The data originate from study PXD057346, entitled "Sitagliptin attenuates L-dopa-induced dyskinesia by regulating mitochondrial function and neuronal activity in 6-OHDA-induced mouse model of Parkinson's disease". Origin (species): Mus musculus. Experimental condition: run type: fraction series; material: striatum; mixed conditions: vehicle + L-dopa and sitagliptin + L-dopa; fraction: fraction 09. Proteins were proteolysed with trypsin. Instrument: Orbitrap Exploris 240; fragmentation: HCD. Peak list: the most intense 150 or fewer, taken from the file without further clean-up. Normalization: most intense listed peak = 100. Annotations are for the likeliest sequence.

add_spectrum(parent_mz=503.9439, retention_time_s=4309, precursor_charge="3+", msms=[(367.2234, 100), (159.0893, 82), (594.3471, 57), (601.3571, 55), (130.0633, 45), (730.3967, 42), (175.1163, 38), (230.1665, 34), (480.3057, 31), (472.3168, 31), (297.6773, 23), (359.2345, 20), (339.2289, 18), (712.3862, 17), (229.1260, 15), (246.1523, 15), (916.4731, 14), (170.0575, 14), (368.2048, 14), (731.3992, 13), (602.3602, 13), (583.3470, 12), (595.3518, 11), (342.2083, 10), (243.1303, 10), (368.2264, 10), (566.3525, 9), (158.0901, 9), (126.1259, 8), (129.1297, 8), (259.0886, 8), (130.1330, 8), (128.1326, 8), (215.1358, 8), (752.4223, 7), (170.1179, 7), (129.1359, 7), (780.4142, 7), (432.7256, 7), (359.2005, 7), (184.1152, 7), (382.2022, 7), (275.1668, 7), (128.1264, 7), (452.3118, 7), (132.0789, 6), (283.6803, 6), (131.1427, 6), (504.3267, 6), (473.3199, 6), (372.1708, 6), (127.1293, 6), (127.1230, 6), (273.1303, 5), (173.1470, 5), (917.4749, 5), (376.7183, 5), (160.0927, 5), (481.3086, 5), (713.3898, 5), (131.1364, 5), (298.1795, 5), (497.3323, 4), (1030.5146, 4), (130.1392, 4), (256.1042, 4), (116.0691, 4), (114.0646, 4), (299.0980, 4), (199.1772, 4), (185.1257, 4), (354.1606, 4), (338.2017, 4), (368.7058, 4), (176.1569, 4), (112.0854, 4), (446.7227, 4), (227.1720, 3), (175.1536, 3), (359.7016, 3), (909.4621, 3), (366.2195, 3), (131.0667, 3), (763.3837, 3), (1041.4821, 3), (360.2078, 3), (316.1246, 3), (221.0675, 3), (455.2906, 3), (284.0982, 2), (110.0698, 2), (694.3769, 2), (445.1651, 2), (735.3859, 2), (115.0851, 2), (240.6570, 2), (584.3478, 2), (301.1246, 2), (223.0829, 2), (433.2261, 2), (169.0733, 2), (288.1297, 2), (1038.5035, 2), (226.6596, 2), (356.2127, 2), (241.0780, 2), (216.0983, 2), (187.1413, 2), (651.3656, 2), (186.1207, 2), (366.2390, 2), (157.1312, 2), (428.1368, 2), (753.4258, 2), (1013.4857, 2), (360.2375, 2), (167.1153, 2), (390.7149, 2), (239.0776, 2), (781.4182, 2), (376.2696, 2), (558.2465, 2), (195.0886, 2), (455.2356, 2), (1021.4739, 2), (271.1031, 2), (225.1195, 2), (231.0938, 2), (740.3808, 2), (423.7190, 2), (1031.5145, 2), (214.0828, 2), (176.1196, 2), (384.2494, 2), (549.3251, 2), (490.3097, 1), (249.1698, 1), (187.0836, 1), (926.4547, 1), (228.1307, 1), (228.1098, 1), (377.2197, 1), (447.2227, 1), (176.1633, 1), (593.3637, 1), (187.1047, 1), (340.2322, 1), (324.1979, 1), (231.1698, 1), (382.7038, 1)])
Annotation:
ion	m/z
y1 +R	175.1163
y2 +A	246.1523
y3 +L	359.2345
y4 +L	472.3168
y5 +E	601.3571
y6 +E	730.3967
y7 +W	916.4731
y8 +N	1030.5146
b1 +[TMT6plex]-H	367.2234
b1²⁺	184.1152
b2 +I	480.3057
b2²⁺	240.6570
b3 +N	594.3471
b3²⁺	297.6773
b4²⁺ +W	390.7149
b5 +E	909.4621
b5²⁺	455.2356
b6 +E	1038.5035
y1-NH3	158.0901
y2-NH3	229.1260
y3-NH3	342.2083
y4-NH3	455.2906
y5-H2O	583.3470
y6-H2O	712.3862
y8-NH3	1013.4857
b4-NH3²⁺	382.2022
b5-NH3²⁺	446.7227
b6-NH3	1021.4739
a1	339.2289
a2	452.3118
a3	566.3525
int(LA-CO)	157.1312
int(LA)	185.1257
int(LL-CO)	199.1772
int(EL-CO)	215.1358
int(EL-H2O)	225.1195
int(LL)	227.1720
int(IN)	228.1307
int(EE-CO)	231.0938
int(EE-H2O)	241.0780
int(EL)	243.1303
int(EE)	259.0886
int(NW-CO)	273.1303
int(WE-CO)	288.1297
int(NW)	301.1246
int(WE)	316.1246
int(ELL-H2O)	338.2017
int(EEL-H2O)	354.1606
int(ELL)	356.2127
int(EEL)	372.1708
int(WEE)	445.1651
int(WEEL)	558.2465
imm. H	110.0698
imm. R-NH3	112.0854
imm. W	159.0893
intact tag	230.1665
reporter	126.1259
reporter	127.1230
reporter	127.1293
reporter	128.1264
reporter	128.1326
reporter	129.1297
reporter	129.1359
reporter	130.1330
reporter	130.1392
reporter	131.1364
reporter	131.1427
imm. W+i	160.0927
y1+i	176.1196
intact tag+i	231.1698
b3²⁺+i	298.1795
a1+i	340.2322
y3+i	360.2375
b1+i	368.2264
b4-NH3²⁺+i	382.7038
b5-NH3²⁺+i	447.2227
y4+i	473.3199
b2+i	481.3086
y5-H2O+i	584.3478
b3+i	595.3518
y5+i	602.3602
y6-H2O+i	713.3898
y6+i	731.3992
y7+i	917.4749
y8+i	1031.5145
Candidate: [TMT6plex]-HINWEELLAR (confidence 99%)
Modifications: a TMT 6/10/11-plex tag on the N-terminus
Formula: C66[13C]4H109N18[15N]O18
Calculated mass: 1508.8303 Da
Intensity explained: 78%
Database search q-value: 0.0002
Protein match: Ribosomal protein S6 kinase beta-1 (Rps6kb1, Q8BSK8)
Protein positions: 354-363
Taxon: Mus musculus
Order taken from the database: none